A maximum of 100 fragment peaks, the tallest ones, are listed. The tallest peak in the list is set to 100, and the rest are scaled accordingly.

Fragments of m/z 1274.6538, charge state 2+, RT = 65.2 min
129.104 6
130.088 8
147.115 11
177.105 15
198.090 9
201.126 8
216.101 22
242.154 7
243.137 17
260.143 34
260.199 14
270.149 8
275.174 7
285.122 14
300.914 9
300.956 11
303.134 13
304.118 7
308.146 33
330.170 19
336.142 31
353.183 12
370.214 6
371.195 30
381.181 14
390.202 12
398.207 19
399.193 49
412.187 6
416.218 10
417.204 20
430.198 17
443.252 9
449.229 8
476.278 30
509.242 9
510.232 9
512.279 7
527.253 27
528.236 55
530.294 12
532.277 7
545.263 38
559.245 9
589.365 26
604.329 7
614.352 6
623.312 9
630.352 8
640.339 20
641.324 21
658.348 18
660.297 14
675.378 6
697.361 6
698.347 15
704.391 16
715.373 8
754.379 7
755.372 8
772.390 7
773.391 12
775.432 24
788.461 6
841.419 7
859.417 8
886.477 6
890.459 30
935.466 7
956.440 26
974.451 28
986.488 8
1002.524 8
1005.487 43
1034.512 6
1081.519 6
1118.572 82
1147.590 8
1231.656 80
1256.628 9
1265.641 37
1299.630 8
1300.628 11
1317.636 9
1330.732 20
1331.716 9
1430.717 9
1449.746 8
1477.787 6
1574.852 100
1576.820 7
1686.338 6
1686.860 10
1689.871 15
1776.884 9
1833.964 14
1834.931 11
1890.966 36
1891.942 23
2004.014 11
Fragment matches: 147.115 y1 +K, 260.199 y2 +I, 476.278 y4 +SE, 589.365 y5 +L, 704.391 y6 +D, 775.432 y7 +A, 890.459 y8 +D, 1005.487 y9 +D, 1118.572 y10 +L, 1231.656 y11 +I, 1330.732 y12 +V, 1477.787 y13 +F, 1574.852 y14 +P, 1689.871 y15 +D, 1776.884 y16 +S, 1833.964 y17 +G, 1890.966 y18 +G, 2004.014 y19 +L, 1002.524 y19++, 216.101 b2 +QS, 303.134 b3 +S, 416.218 b4 +L, 545.263 b5 +E, 658.348 b6 +L, 715.373 b7 +G, 772.390 b8 +G, 859.417 b9 +S, 974.451 b10 +D, 1317.636 b13 +PFV, 1430.717 b14 +I, 129.104 y1-H2O, 130.088 y1-NH3, 198.090 b2-H2O, 285.122 b3-H2O, 398.207 b4-H2O, 399.193 b4-NH3, 527.253 b5-H2O, 528.236 b5-NH3, 640.339 b6-H2O, 641.324 b6-NH3, 697.361 b7-H2O, 698.347 b7-NH3, 754.379 b8-H2O, 755.372 b8-NH3, 841.419 b9-H2O, 956.440 b10-H2O, 1299.630 b13-H2O, 1300.628 b13-NH3, 630.352 a6, 1265.641 p-H2O++, 201.126 internal-SL, 243.137 internal-LE, 330.170 internal-SLE, 417.204 internal-SSLE, 443.252 internal-SLEL
Proposed peptides:
- QSSLELGGSDPFVILDDADLSEIK - 99%
Mods: none; Intensity explained: 70%; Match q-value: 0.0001

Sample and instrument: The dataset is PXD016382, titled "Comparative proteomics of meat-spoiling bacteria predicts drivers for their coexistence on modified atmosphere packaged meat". Experimental condition: material: bacterial cells; medium: meat simulation medium; time: exponential growth phase. enzyme=trypsin. Peptides were fragmented with HCD and the spectra were recorded on Q Exactive HF-X.